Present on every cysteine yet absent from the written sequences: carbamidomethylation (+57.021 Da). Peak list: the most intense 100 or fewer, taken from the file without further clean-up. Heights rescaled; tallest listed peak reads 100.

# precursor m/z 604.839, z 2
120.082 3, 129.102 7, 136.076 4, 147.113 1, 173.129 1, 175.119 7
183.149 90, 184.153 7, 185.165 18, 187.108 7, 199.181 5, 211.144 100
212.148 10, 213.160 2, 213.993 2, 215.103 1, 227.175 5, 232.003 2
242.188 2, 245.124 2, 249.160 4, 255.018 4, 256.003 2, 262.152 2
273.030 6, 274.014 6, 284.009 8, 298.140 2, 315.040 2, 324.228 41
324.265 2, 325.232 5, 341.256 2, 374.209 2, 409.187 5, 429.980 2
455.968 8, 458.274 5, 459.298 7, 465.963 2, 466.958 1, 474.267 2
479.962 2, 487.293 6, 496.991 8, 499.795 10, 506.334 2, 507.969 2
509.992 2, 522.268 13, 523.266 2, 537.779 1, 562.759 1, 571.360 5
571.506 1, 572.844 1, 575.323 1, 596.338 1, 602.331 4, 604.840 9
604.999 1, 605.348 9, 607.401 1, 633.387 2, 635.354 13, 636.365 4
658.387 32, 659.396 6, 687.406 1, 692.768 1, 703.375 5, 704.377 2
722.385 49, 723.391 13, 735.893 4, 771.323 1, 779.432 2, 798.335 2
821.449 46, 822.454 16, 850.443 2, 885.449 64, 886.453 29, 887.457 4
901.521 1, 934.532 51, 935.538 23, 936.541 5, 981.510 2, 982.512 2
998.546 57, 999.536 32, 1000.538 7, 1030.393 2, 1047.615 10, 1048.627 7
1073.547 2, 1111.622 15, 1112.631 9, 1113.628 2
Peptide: PLLYSLIM[+15.9949]SR
Match confidence: 99%
Molecular formula: C55H93N13O15S | Intensity explained: 79% | Backbone bonds with an ion: 9 of 9 | Organism: Homo sapiens
Marked peaks: 136.08 is Imm-Y; 175.12 is y1; 183.15 is a2; 184.15 is a2 13C; 199.18 is int. LL-CO; 211.14 is b2; 212.15 is b2 13C; 227.18 is int. LL; 245.12 is y2-NH3; 262.15 is y2; 324.23 is b3; 325.23 is b3 13C; 374.21 is int. LIM[+15.9949]; 409.19 is y3; 458.27 is y4-CH4SO; 459.30 is a4; 487.29 is b4; 522.27 is y4; 571.36 is y5-CH4SO; 572.84 is precursor-CH4SO(2+); 604.84 is precursor(2+); 605.35 is precursor(2+) 13C; 635.35 is y5; 658.39 is y6-CH4SO; 659.40 is y6-CH4SO 13C; 687.41 is b6; 722.39 is y6; 723.39 is y6 13C; 821.45 is y7-CH4SO; 822.45 is y7-CH4SO 13C; 885.45 is y7; 886.45 is y7 13C; 887.46 is y7 13C2; 934.53 is y8-CH4SO; 935.54 is y8-CH4SO 13C; 936.54 is y8-CH4SO 13C2; 981.51 is y8-NH3; 982.51 is y8-NH3 13C; 998.55 is y8; 1047.62 is y9-CH4SO; 1048.63 is y9-CH4SO 13C; 1111.62 is y9; 1112.63 is y9 13C; 1113.63 is y9 13C2

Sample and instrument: Taxonomy: Homo sapiens. Digestion of the proteins employed trypsin. Peptide fragmentation: HCD.